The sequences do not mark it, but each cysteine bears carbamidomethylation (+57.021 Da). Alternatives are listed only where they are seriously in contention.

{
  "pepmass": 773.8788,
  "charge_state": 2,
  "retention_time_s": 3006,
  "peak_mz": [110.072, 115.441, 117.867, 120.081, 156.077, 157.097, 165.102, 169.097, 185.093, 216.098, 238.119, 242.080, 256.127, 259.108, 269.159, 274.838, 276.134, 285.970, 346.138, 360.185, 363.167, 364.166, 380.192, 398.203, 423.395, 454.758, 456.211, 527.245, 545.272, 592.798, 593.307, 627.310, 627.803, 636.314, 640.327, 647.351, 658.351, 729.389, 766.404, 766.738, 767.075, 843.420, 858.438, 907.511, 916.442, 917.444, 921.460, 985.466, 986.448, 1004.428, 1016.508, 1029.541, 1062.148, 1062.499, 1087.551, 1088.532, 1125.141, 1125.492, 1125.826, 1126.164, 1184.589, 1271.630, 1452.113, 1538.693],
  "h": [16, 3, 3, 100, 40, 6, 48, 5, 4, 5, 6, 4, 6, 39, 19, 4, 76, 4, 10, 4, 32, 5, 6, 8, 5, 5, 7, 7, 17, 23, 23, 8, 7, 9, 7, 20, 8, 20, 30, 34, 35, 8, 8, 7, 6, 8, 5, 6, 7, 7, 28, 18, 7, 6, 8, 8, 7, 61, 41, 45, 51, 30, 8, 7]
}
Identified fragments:
y1: 156.077
y2: 269.159
y3: 398.203
y4: 545.272
y5: 658.351
y6: 729.389
y7: 858.438
y9: 1016.508
y10: 1087.551
y11: 1184.589
y11++: 592.798
y12: 1271.630
y12++: 636.314
b2: 276.134
b3: 363.167
y3-H2O: 380.192
y12-H2O++: 627.310
b2-NH3: 259.108
b3-NH3: 346.138
b10-NH3: 985.466
internal SP-CO: 157.097
internal PA: 169.097
internal SP: 185.093
internal QS: 216.098
internal SPA-H2O: 238.119
internal SPA: 256.127
internal PAGTE: 456.211
internal PAGTEA: 527.245
H immonium: 110.072
F immonium: 120.081
Top candidate: FQSPAGTEALFELH
Assignment confidence: secure, 99%
Modified residues: none
Theoretical neutral mass: 1545.7464 Da
Share of listed intensity explained: 55%
Source protein: Alpha-1B-glycoprotein (A1BG, P04217)
Position in protein: 349-362
Protein's organism: Homo sapiens
Neutral mass: 1545.743 Da

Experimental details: The biological source of the sample is Homo sapiens. The method of fragmentation was HCD.